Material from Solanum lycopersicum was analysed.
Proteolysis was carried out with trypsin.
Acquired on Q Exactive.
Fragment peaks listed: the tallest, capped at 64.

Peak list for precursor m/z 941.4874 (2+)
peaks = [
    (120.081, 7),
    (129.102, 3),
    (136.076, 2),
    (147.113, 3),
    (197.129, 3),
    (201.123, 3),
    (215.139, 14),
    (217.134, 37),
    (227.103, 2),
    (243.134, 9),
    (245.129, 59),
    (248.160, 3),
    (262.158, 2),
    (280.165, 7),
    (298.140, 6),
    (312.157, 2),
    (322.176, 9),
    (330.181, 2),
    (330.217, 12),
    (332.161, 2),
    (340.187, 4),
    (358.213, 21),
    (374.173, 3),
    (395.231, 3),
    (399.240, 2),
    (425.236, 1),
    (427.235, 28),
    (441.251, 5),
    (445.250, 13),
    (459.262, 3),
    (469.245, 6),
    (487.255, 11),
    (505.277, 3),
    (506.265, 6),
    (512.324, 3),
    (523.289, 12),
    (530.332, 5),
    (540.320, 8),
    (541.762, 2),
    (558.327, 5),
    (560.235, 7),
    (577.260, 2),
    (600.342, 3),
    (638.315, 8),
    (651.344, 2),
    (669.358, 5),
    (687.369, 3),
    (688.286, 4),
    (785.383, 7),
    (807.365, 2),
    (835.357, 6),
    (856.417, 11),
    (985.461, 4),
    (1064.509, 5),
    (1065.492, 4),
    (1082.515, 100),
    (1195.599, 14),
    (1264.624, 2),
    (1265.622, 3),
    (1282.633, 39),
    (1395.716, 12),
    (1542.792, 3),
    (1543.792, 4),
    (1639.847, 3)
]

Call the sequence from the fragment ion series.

Given a precursor m/z of 941.4874 and a charge of 2+, the neutral mass equals 1880.960 Da.

y fragments, read from the C-terminus, starting with one water and one proton (19.018):
y1 147.113: +128.095 = K
y2 248.160: +101.047 = T
y3 395.231: +147.071 = F
y4 523.289: +128.058 = Q
y5 638.315: +115.026 = D
y6 785.383: +147.068 = F
y7 856.417: +71.034 = A
y8 985.461: +129.044 = E
y9 1082.515: +97.054 = P
y10 1195.599: +113.084 = L/I
y11 1282.633: +87.034 = S
y12 1395.716: +113.083 = L/I
y13 1542.792: +147.076 = F
y14 1639.847: +97.055 = P
From: last y ion; to: whole peptide (MH+); difference: 242.12 = a gap consistent with E + L/I, or K + N, or N + Q

b ladder, read from the N-terminal end, beginning with a proton (1.007):
b2 243.134: +242.127 = a gap consistent with E + L/I, or K + N
b3 340.187: +97.053 = P
b4 487.255: +147.068 = F
b5 600.342: +113.087 = L/I
b6 687.369: +87.027 = S

Result: [gap 242.127]PFLSLPEAFDQFTK, incomplete where a mass is shown. Read L as L or I.

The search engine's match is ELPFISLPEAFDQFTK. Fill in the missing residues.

242.127: EL, 242.127 by calculation
Its calculated mass is 1880.956 Da, and the precursor gives 1880.960.

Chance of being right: 99%
Fragment ions: 1082.52 (y9) | 245.13 (PF internal) | 1282.63 (y11) | 217.13 (PF-CO internal) | 358.21 (LPF internal) | 1195.60 (y10) | 215.14 (a2) | 523.29 (y4) | 1395.72 (y12) | 487.26 (b4) | 856.42 (y7) | 243.13 (b2) | 322.18 (b3-H2O) | 638.32 (y5) | 560.24 (PEAFD internal) | 785.38 (y6) | 120.08 (immonium F) | 469.25 (b4-H2O) | 506.27 (y4-NH3) | 298.14 (PEA internal) | 669.36 (b6-H2O) | 558.33 (PFISL internal) | 1064.51 (y9-H2O) | 340.19 (b3) | 1065.49 (y9-NH3) | 985.46 (y8) | 1543.79 (y13+i) | 1639.85 (y14) | 129.10 (y1-H2O) | 248.16 (y2) | 395.23 (y3) | 1542.79 (y13) | 201.12 (IS internal) | 459.26 (a4) | 1265.62 (y11-H2O+i) | 147.11 (y1) | 687.37 (b6) | 600.34 (b5) | 505.28 (y4-H2O) | 1264.62 (y11-H2O) | 227.10 (PE internal) | 541.76 (y9²⁺)